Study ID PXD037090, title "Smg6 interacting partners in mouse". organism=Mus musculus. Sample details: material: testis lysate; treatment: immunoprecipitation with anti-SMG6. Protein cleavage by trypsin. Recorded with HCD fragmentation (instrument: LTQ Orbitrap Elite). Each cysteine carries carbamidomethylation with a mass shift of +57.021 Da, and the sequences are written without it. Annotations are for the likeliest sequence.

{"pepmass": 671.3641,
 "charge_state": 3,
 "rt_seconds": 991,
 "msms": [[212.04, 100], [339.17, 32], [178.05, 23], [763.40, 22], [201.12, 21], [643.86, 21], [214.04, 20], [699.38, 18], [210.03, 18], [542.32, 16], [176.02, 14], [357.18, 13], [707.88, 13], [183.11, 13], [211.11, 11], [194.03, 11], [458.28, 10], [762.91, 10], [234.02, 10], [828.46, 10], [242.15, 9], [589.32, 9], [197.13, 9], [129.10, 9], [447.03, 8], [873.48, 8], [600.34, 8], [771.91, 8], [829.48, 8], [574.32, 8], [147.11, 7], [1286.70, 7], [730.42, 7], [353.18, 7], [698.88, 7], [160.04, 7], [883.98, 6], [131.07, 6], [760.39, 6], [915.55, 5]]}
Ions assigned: y1 (147.11); y6 (574.32); y7 (730.42); y12^2 (600.34); y13 (1286.70); y13^2 (643.86); y14^2 (707.88); y15^2 (771.91); y16^2 (828.46); b3 (357.18); y1-H2O (129.10); y14-H2O^2 (698.88); y14-NH3^2 (699.38); y15-H2O^2 (762.91); y15-NH3^2 (763.40); y17-NH3^2 (883.98); b2-H2O (211.11); b3-H2O (339.17); a2 (201.12); int(QL) (242.15)
Top hit: EVQLQQSGAELVRPGSSVK (confident, 99%)
Modifications: none | Calculated mass: 2011.0698 Da | Precursor mass error: +0.3 ppm | Explained intensity: 45% | Cleavages seen: 8 of 18 | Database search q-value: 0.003 | Order not fixed by the main ion series: E1-Q3, G8-V12, P14-V18